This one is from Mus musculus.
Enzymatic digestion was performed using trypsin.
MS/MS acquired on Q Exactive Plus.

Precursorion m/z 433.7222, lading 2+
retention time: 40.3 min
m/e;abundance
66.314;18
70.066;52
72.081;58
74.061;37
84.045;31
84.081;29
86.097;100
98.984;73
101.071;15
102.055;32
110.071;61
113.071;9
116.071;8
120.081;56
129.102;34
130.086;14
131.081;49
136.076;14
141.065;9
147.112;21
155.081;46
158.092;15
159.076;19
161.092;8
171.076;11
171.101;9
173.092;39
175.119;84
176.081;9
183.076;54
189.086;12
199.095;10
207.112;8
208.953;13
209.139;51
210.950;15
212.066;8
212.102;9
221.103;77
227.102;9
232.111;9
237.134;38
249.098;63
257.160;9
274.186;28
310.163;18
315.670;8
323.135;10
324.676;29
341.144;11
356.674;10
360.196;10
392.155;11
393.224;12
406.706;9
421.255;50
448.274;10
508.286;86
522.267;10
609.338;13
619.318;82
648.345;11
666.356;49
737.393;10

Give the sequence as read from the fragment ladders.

The neutral mass of the precursor (m/z 433.7222, 2+) is 865.430 Da.

Starting from water plus a proton (19.018), the y series reads from the C-terminus:
y1 175.119: +156.101 = R
y2 274.186: +99.067 = V
y3 421.255: +147.069 = F
y4 508.286: +87.031 = S
y5 609.338: +101.052 = T
y6 666.356: +57.018 = G
y7 737.393: +71.037 = A
Final y -> MH+: 129.04 = E

EAGTSFVR is the matched peptide, and its calculated mass is 865.429 Da.

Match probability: 99%
Labelled peaks: immonium V 72.081 | immonium T 74.061 | immonium E-H2O 84.045 | a1 102.055 | immonium F 120.081 | y1-NH3 158.092 | a2 173.092 | y1 175.119 | b2-H2O 183.076 | y2-NH3 257.160 | y2 274.186 | y6-H2O 2+ 324.676 | b4-H2O 341.144 | y7-H2O 2+ 360.196 | y3 421.255 | y4 508.286 | y5 609.338 | y6-H2O 648.345 | y6 666.356 | y7 737.393